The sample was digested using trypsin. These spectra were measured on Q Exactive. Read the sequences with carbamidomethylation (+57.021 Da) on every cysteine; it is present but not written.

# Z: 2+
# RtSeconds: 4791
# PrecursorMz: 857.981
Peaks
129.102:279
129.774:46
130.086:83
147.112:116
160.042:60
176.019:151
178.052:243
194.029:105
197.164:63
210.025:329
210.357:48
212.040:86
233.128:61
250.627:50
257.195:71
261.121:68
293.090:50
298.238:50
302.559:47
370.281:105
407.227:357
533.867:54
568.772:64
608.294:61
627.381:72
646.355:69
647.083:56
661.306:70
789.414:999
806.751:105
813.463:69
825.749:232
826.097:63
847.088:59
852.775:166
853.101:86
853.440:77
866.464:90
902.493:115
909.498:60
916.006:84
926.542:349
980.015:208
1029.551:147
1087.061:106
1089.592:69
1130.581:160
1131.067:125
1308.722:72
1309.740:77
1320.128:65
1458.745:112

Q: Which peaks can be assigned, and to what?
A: 147.112 = y1, 407.227 = y3, 789.414 = y7, 902.493 = y8, 1458.745 = y12, 257.195 = b2, 370.281 = b3, 627.381 = b5, 813.463 = b6, 926.542 = b7, 1308.722 = b11, 129.102 = y1-H2O, 130.086 = y1-NH3, 646.355 = b11-NH3 2+

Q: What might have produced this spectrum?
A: KKIQEWIPPSTPYK
Probability correct: 0.99
Alternative assignments: none

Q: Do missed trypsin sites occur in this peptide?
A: Count: 2. Location: after K1 and K2.

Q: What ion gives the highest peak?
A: m/z 789.414 is labelled y7, which refers to the last 7 residues (PPSTPYK), charge 1+.

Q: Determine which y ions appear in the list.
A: y1, y3, y7, y8 and y12.